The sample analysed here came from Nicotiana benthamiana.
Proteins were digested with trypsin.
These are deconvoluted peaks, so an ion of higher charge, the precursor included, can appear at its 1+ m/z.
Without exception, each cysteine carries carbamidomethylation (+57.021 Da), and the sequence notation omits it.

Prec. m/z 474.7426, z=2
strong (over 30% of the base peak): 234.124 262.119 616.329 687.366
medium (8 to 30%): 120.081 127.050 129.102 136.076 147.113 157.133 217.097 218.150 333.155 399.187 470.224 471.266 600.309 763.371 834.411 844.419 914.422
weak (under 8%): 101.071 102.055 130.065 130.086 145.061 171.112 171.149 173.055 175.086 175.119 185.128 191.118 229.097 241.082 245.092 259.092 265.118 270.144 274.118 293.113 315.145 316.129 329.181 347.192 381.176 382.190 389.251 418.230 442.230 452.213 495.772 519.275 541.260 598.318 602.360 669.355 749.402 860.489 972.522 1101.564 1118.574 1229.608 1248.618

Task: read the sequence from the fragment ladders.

Neutral mass 947.471 Da (precursor m/z 474.7426, 2+).

y ions: C-terminus first, starting mass water plus a proton (19.018):
y1 147.113: +128.095 = K
y2 218.150: +71.037 = A
y3 347.192: +129.042 = E
y4 418.230: +71.038 = A
y5 519.275: +101.045 = T
y6 616.329: +97.054 = P
y7 687.366: +71.037 = A
Subtracting the last y ion from MH+: 261.11 = a gap, perhaps F + N

The b-ion series, read from the N-terminus, with a start of 1.007 (one proton):
b2 262.119: +261.112 = a gap, perhaps F + N
b3 333.155: +71.036 = A

From these steps alone: [gap 261.112]APTAEAK.

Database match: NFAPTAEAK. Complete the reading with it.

261.112 = NF (calculated 261.111)
Peptide mass: 947.471 Da (calculated).

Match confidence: near certain, 99%
Fragment matches:
y6	616.329
a2	234.124
y7	687.366
b2	262.119
b3	333.155
F immonium	120.081
int. PTAE	399.187
int. PTAEA	470.224
y1-H2O	129.102
y1	147.113
y2	218.150
b2-NH3	245.092
y5	519.275
b3-NH3	316.129
y4	418.230
E immonium	102.055
y1-NH3	130.086
b3-H2O	315.145
y6-H2O	598.318
y7-H2O	669.355
y3	347.192
int. APT	270.144
y3-H2O	329.181